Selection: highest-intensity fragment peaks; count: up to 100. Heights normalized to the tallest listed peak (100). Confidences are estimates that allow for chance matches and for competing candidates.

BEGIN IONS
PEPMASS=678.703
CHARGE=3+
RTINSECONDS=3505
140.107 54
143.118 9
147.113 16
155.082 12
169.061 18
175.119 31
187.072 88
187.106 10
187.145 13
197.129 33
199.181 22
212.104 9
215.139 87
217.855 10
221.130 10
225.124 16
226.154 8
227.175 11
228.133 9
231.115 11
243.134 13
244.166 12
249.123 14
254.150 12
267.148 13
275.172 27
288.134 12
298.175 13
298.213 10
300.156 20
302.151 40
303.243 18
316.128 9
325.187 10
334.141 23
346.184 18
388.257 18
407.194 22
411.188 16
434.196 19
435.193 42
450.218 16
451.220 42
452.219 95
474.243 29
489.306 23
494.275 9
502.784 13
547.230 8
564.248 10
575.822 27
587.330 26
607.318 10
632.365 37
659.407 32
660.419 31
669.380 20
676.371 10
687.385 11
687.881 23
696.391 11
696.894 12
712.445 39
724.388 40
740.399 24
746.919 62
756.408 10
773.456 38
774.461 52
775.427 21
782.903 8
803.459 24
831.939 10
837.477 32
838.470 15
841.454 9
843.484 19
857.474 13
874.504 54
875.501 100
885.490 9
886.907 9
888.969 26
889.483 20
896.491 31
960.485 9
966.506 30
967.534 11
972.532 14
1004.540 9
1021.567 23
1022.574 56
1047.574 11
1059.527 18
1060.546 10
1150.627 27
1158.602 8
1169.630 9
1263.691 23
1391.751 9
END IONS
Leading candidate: EIGELTQLK[Propionyl]ELHIQGNR
Reliability: 90%
Alternatives: none in contention
Modifications: propionylation on K9
Formula: C88H148N26O29
Backbone bonds with an ion: 14 of 16
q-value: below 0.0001
Protein match: Ras suppressor protein 1 (RSU1, Q15404)
Residues: 175-191
Precursor neutral mass: 2033.087 Da
Stretches of unproven order: E1-I2, G15-N16
Annotation: a2 (215.139), y12²⁺ (746.919), y6 (724.388), y10²⁺ (632.365), y7 (837.477), y15²⁺ (896.491), y1 (175.119), y8 (966.506), y4 (474.243), y9 (1150.627), y9²⁺ (575.822), y5 (587.330), y13²⁺ (803.459), y11-NH3²⁺ (687.881), b3 (300.156), y3 (346.184), b4-H2O (411.188), b2-H2O (225.124), b2 (243.134), y11²⁺ iso1 (696.894), y11-H2O²⁺ (687.385), y11²⁺ (696.391)

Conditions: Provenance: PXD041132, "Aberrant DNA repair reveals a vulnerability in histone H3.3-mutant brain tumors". The origin of the sample is Homo sapiens. Conditions of this sample: strain: U2OS; material: cells (histone gel bands from total extract). The protease used was trypsin. How were the spectra acquired? On Q Exactive HF, using HCD.